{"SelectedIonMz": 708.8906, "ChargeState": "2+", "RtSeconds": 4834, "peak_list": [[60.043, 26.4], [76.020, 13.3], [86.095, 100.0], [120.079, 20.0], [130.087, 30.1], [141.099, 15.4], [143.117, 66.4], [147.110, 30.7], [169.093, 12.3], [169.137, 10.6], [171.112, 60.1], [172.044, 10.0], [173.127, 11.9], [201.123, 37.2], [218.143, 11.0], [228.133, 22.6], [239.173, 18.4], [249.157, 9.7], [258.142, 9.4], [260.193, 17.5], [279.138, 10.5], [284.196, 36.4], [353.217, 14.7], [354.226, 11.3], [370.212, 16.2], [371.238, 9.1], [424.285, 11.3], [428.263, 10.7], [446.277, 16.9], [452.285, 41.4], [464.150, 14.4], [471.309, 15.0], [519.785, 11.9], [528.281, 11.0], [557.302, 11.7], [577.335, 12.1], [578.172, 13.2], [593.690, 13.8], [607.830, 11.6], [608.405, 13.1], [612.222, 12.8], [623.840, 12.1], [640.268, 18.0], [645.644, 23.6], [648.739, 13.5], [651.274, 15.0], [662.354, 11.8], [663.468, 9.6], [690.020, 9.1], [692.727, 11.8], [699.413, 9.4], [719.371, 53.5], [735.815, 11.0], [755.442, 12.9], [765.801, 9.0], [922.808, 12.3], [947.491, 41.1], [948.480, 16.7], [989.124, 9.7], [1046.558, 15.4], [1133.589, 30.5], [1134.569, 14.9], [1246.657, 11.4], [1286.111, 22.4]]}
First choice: AVLSVDLGSEWLK (prob. 0.99)
Explained intensity: 50%
Cleavages seen: 8 of 12
Observed mass: 1415.767 Da
Residues the ladder does not order: A1-V2, D6-L7, S9-E10, L12-K13
Fragment matches:
* 86.10 = immonium L/I
* 130.09 = y1-NH3
* 143.12 = a2
* 171.11 = b2
* 201.12 = int(LS)
* 260.19 = y2
* 284.20 = b3
* 353.22 = b4-H2O
* 446.28 = y3
* 452.29 = b5-H2O
* 557.30 = y4-H2O
* 623.84 = y11(2+)
* 662.35 = y5
* 719.37 = y6
* 755.44 = b8
* 947.49 = y8
* 1046.56 = y9
* 1133.59 = y10
* 1246.66 = y11

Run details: This one is from Morus alba. Experimental condition: material: suspension culture cells; extract: total protein, phenol extraction, tryptic digest; treatment: control (unelicited); time: 24 h. Proteins were subjected to digestion with trypsin. The mass spectrometer used was 6550 iFunnel Q-TOF LC/MS, with CID as the fragmentation method.